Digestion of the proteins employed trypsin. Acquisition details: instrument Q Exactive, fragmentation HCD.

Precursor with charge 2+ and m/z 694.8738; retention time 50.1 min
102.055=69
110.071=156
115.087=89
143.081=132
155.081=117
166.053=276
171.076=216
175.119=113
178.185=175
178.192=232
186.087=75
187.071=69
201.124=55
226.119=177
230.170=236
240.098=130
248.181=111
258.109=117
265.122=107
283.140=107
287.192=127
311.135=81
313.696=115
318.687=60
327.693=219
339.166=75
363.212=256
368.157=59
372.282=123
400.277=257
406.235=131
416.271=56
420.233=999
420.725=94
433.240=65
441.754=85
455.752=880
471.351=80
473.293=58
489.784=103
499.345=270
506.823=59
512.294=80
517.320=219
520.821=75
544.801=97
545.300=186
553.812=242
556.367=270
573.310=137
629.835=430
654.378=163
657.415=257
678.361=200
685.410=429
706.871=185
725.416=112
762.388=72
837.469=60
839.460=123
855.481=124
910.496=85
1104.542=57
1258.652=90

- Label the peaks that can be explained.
  102.055 (y(1)-CH4SO), 110.071 (immonium H), 166.053 (y(1)), 201.124 (y(2)-CH4SO), 230.170 (intact tag), 265.122 (y(2)), 363.212 (b(5)²⁺), 416.271 (b(2)), 420.233 (b(6)²⁺), 455.752 (b(7)²⁺), 512.294 (b(8)²⁺), 517.320 (b(3)), 553.812 (b(9)-H2O²⁺), 654.378 (b(4)), 725.416 (b(5)), 839.460 (b(6)), 910.496 (b(7))

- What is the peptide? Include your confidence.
  * [+229.1629]-SVTHANALTVM[+15.9949] 99%